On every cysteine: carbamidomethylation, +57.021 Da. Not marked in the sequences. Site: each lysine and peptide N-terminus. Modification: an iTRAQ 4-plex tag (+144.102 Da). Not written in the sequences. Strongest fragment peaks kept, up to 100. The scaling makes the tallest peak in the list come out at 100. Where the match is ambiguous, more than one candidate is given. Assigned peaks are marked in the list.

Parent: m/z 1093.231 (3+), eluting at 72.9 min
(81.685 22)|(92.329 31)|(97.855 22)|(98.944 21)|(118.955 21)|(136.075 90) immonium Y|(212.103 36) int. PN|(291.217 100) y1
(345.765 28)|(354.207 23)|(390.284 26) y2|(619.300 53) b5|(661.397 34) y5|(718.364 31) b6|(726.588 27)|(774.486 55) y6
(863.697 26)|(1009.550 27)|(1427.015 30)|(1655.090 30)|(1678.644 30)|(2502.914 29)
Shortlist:
1. GMNTAVGDEGGYAPNLGSNAEALAVIAEAVK	60%

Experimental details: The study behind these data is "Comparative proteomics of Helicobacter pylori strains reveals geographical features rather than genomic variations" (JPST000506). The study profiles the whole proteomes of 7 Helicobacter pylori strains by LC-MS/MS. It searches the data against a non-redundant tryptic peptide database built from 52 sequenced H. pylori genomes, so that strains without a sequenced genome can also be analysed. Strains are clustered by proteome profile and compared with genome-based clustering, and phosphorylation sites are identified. The sample: organism: Helicobacter pylori. The protein sample was treated with trypsin for digestion.